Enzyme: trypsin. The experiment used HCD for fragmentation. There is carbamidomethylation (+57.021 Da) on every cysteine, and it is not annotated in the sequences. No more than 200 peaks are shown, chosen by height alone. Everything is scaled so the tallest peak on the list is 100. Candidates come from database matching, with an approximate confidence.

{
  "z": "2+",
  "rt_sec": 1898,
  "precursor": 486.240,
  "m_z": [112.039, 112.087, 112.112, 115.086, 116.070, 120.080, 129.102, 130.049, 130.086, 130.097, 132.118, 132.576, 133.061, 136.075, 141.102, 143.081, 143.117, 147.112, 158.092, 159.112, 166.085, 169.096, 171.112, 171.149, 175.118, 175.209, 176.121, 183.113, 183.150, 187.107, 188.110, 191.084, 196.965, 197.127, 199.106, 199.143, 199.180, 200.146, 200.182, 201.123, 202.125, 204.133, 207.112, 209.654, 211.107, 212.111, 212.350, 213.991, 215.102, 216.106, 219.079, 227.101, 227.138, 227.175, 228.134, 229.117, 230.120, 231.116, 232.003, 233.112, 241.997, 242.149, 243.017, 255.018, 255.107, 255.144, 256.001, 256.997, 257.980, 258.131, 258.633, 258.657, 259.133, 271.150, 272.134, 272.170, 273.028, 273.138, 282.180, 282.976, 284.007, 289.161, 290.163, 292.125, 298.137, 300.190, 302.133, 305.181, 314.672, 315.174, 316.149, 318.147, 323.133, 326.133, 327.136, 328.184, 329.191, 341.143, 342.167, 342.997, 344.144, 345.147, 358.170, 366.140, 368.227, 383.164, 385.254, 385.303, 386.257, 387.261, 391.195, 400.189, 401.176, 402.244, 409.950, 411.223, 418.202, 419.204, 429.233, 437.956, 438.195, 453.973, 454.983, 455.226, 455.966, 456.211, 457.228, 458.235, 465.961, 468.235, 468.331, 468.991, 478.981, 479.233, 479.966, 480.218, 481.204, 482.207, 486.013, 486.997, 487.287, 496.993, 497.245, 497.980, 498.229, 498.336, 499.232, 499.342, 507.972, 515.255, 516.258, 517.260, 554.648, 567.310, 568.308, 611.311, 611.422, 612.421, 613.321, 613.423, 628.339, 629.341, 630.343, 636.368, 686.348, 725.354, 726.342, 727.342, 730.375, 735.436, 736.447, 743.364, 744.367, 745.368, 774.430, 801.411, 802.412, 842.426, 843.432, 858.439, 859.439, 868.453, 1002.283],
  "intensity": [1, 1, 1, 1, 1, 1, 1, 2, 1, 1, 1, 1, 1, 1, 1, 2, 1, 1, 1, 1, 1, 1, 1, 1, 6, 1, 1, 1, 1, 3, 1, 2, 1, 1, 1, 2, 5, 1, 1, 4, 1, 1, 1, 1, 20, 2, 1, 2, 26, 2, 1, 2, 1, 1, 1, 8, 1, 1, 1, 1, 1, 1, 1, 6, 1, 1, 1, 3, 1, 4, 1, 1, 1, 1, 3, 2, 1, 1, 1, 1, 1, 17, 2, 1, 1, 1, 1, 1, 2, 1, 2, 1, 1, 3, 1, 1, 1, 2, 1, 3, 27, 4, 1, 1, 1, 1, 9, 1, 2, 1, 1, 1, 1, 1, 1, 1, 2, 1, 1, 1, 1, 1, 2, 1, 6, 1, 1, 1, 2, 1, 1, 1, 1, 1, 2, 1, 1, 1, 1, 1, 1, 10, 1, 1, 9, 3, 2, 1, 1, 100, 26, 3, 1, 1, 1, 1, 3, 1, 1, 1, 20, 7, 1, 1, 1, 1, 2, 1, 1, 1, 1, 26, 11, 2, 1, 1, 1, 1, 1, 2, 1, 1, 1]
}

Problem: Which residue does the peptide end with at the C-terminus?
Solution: R, arginine.

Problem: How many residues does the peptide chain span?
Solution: 8 residues in total.

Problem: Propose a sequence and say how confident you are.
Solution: {"[Acetyl]-SVDIPENR": 0.99}

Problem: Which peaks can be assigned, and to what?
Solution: 515.255: y4+, 344.144: b3+, 743.364: y6+, 215.102: VD internal, 516.258: y4+ M+1, 628.339: y5+, 211.107: b2-H2O+, 289.161: y2+, 744.367: y6+ M+1, 498.229: y4-NH3+, 229.117: b2+, 629.341: y5+ M+1, 175.118: y1+, 201.123: a2+, 258.131: y4++, 345.147: b3+ M+1, 272.134: y2-NH3+, 326.133: b3-H2O+, 517.260: y4+ M+2, 187.107: VD-CO internal, 316.149: a3+, 418.202: y3+, 290.163: y2+ M+1, 216.106: VD internal M+1, 499.232: y4-NH3+ M+1, 341.143: PEN internal, 745.368: y6+ M+2, 212.111: b2-H2O+ M+1, 130.049: b1+, 227.101: PE internal, 726.342: y6-NH3+, 314.672: y5++, 497.245: y4-H2O+, 258.633: y4++ M+1, 611.311: y5-NH3+, 429.233: a4+, 230.120: b2+ M+1, 725.354: y6-H2O+, 630.343: y5+ M+2, 158.092: y1-NH3+, 842.426: y7+, 400.189: y3-H2O+, 199.106: PE-CO internal, 457.228: b4+, 419.204: y3+ M+1, 112.087: imm(R-NH3), 328.184: VDI internal, 273.138: y2-NH3+ M+1, 727.342: y6-NH3+ M+1, 176.121: y1+ M+1, 315.174: y5++ M+1, 327.136: b3-H2O+ M+1, 843.432: y7+ M+1, 323.133: PEN-H2O internal, 401.176: y3-NH3+, 202.125: a2+ M+1, 271.150: y2-H2O+, 458.235: b4+ M+1, 259.133: y4++ M+2, 188.110: VD-CO internal M+1